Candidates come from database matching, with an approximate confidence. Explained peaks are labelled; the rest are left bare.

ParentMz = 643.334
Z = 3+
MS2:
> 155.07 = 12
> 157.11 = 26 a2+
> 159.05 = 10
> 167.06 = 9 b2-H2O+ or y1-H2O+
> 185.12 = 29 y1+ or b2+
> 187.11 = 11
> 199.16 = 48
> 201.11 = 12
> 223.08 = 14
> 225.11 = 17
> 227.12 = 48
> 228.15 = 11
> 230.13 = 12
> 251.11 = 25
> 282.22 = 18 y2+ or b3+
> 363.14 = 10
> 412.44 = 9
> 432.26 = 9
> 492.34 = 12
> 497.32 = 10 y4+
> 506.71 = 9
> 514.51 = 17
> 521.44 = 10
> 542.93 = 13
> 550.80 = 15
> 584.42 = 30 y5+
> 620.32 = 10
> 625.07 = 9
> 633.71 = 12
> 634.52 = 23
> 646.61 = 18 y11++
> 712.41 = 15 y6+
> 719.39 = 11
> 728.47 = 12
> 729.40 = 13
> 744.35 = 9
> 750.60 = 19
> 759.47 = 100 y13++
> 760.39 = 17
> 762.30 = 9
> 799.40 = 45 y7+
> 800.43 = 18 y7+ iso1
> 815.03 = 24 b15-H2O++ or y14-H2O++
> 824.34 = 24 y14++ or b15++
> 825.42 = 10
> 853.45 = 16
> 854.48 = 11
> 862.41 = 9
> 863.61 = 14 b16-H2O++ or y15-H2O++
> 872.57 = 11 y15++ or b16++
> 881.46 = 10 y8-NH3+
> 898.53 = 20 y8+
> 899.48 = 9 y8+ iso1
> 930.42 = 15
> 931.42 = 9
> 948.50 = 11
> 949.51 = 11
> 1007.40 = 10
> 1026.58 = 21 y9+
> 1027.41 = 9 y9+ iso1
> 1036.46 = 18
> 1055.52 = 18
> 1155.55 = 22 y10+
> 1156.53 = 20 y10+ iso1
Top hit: LAPEPEK[+8.0142]EQVSQSSQPR[+10.0083]
Chance of being right: 0.99
Elemental formula: C68[13C]12H132N18[15N]6O30
Calculated monoisotopic mass: 1926.9766 Da
Matched intensity: 45%
Bond coverage: 9 of 16
Protein's organism: Homo sapiens
Neutral mass: 1926.980 Da
Order not fixed by the main ion series: L1-E4, P5-E6, S14-R17

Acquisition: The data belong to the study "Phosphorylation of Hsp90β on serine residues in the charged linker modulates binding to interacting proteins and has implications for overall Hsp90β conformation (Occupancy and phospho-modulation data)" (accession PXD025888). The sample is from Homo sapiens. Which instrument? Orbitrap Fusion. MS2 resolution: low (0.5 m/z tolerance).